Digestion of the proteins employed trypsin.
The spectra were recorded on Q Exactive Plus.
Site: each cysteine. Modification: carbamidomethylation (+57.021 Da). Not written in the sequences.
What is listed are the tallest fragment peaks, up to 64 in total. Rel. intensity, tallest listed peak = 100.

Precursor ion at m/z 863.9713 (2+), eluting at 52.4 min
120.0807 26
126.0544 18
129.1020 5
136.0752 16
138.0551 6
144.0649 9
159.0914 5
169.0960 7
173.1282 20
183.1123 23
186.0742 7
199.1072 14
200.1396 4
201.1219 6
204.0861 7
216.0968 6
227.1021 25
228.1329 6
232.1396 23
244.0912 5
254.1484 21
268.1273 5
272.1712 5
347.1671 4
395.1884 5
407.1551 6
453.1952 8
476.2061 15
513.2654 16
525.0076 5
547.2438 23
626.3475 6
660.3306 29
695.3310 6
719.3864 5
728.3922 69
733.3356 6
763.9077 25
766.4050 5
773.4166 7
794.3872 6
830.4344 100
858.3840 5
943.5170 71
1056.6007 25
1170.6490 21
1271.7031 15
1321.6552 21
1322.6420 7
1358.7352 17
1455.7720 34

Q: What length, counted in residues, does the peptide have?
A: The peptide is 17 residues long.

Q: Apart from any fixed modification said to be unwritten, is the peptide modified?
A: Yes; deamidation on N15.

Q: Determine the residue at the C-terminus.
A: Arginine (R)

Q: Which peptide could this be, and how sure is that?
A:
- LSAPSTNLLGLLAEN[+0.9840]GR: 0.99

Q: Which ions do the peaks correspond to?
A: y2 +GR 232.1396, y3 +N[+0.9840] 347.1671, y4 +E 476.2061, y5 +A 547.2438, y6 +L 660.3306, y7 +L 773.4166, y8 +G 830.4344, y9 +L 943.5170, y10 +L 1056.6007, y11 +N 1170.6490, y12 +T 1271.7031, y13 +S 1358.7352, y14 +P 1455.7720, y14^2 728.3922, y15^2 +A 763.9077, b2 +LS 201.1219, y14-18^2 719.3864, b2-18 183.1123, b3-18 254.1484, b8-18 766.4050, a2 173.1282, int AP 169.0960, int NL-28 200.1396, int TN 216.0968, int NL 228.1329, int PSTNL 513.2654, int PSTNLL 626.3475

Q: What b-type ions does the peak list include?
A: b2.

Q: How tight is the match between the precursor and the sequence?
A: The deviation from the calculated m/z of 863.9703 is +1.1 ppm.